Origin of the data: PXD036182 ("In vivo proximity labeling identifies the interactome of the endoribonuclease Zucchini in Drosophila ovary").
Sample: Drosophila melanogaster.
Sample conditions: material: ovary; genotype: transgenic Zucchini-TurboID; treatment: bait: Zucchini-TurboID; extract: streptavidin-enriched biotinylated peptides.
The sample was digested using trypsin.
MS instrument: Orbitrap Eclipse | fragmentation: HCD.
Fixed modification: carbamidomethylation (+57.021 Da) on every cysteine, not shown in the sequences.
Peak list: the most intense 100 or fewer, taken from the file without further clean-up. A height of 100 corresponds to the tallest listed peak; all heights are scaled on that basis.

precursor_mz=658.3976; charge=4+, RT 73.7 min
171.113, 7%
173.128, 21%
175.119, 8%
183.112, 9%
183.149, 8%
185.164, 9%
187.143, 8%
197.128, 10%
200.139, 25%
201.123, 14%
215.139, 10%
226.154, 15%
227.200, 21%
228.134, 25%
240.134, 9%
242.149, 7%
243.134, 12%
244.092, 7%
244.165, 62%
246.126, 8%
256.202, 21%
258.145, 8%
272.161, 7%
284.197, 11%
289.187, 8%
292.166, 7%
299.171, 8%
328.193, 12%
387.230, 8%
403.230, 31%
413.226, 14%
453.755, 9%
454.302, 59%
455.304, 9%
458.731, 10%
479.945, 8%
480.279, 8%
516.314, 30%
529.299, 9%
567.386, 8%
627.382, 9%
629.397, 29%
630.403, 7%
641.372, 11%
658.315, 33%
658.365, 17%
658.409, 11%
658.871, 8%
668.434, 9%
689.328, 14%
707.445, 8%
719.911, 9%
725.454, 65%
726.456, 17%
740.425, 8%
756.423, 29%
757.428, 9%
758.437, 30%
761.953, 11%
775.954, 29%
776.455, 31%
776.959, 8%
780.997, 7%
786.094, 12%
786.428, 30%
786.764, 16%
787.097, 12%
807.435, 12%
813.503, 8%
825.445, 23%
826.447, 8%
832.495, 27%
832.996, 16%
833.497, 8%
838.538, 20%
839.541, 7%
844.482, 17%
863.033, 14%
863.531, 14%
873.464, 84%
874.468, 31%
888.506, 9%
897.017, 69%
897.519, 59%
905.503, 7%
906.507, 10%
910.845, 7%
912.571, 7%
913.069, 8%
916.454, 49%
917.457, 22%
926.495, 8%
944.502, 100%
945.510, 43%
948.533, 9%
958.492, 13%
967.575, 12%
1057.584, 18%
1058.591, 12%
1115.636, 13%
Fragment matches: 244.165 -> y2, 454.302 -> y4, 567.386 -> y5, 284.197 -> y5(2+), 668.434 -> y6, 725.454 -> y7, 838.538 -> y8, 967.575 -> y9, 813.503 -> y14(2+), 863.033 -> y15(2+), 912.571 -> y16(2+), 292.166 -> b2, 807.435 -> b7, 906.507 -> b8, 453.755 -> b8(2+), 479.945 -> b12(3+), 775.954 -> b13(2+), 832.495 -> b14(2+), 897.017 -> b15(2+), 226.154 -> y2-18, 707.445 -> y7-18, 403.230 -> b3-17, 272.161 -> IGT internal, 299.171 -> AQV internal, 455.304 -> y4+i, 480.279 -> b12(3+)+i, 726.456 -> y7+i, 776.455 -> b13(2+)+i, 776.959 -> b13(2+)+2i, 832.996 -> b14(2+)+i, 833.497 -> b14(2+)+2i, 839.541 -> y8+i, 863.531 -> y15(2+)+i, 897.519 -> b15(2+)+i, 913.069 -> y16(2+)+i
ID: YKKSTAQVVLRYLIEIGTIPLPK (confidence 0.99)
Mods: none | Elemental formula: C124H208N30O32 | Monoisotopic mass: 2629.5571 Da | Intensity explained: 38% | Bond coverage: 13 of 22 | Precursor neutral mass: 2629.561 Da | Residues the ladder does not order: Y1-K2, K3-Q7, L10-Y12, P20-L21, P22-K23
Looks chimeric with: NIKTVAECLADELINAAK [z=3] - 228.134 -> b2, 289.187 -> y3, 516.314 -> y5, 627.382 -> b6, 629.397 -> y6, 756.423 -> b7, 758.437 -> y7, 873.464 -> y8, 916.454 -> b8, 944.502 -> y9, 1057.584 -> y10